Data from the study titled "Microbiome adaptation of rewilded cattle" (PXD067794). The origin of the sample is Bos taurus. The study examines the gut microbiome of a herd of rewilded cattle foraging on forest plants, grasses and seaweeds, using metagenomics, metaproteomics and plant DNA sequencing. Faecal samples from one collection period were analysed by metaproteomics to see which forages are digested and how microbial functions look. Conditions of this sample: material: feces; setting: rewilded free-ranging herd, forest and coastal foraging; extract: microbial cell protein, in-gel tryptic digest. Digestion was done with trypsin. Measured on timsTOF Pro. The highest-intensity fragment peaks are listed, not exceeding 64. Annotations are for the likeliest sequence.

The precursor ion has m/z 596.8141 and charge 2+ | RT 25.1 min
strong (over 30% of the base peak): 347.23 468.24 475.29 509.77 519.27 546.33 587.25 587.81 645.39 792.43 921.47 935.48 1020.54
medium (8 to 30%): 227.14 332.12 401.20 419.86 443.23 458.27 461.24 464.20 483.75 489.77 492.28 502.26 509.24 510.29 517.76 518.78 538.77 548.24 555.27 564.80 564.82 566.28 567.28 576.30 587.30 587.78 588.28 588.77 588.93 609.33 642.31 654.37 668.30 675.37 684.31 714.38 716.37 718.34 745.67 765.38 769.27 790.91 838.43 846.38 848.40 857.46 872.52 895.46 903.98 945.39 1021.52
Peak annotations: 921.47 = y8, 587.81 = precursor-H2O++, 546.33 = y5, 792.43 = y7, 645.39 = y6, 1020.54 = y9, 347.23 = y3, 475.29 = y4, 401.20 = b4, 548.24 = b5, 564.82 = precursor-CH4SO++, 718.34 = b7, 461.24 = y8++, 502.26 = y9-NH3++
Match: TAVEM(+15.99)VAQISK
Confidence in the match: confident, 99%
Modifications: oxidation on M5; Chemical formula: C50H89N13O18S; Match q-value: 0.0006; Protein match: MHC class I antigen (BoLA-N, H6V5G1); Protein positions: 149-159; Protein's organism: Bos taurus; Peptide ends: one end was not made by the enzyme